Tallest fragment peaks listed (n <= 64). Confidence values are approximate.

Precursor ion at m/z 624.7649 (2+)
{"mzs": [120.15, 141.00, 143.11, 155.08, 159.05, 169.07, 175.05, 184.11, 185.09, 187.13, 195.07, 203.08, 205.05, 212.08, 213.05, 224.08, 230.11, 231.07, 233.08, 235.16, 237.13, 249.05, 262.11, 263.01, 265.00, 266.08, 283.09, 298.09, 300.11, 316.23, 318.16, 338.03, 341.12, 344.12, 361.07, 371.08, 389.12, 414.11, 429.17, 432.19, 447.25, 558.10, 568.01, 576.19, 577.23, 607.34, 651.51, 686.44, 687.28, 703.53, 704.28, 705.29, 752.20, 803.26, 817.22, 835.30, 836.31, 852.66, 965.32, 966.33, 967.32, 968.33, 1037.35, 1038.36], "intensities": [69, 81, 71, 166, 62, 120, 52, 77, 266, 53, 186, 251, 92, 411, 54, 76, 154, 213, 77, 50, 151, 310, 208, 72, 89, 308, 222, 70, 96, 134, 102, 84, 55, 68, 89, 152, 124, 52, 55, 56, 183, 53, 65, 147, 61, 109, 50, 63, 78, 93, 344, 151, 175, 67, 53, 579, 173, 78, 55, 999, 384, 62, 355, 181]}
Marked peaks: {"y1 +R(+10)": 185.09, "y2 +M": 316.23, "y3 +M": 447.25, "y4 +E": 576.19, "y5 +Q": 704.28, "y6 +M": 835.30, "y7 +M": 966.33, "y8 +A": 1037.35, "b2 +NP": 212.08, "b3 +A": 283.09, "b4 +M": 414.11, "y2-H2O": 298.09, "y3-H2O": 429.17, "y5-NH3": 687.28, "y6-H2O": 817.22, "b2-NH3": 195.07, "b3-H2O": 265.00, "b3-NH3": 266.08, "a2": 184.11, "y4 M+1": 577.23, "y5 M+1": 705.29, "y6 M+1": 836.31, "y7 M+1": 967.32, "y8 M+1": 1038.36}
Plausible peptides:
- NPAMMQEMMR(+10)	0.99
PTMs: a heavy SILAC label on R10
Monoisotopic mass: 1247.5159 Da
Precursor error: -0.5 ppm
Bond coverage: 8 of 9
Precursor neutral mass: 1247.515 Da
Order taken from the database: N1-P2

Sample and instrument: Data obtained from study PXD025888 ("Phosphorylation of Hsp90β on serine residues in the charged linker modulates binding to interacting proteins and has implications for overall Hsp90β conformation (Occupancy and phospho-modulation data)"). This sample is of Homo sapiens origin. What were the spectra measured on? Orbitrap Fusion. Expect fragment mass errors of up to 0.5 m/z.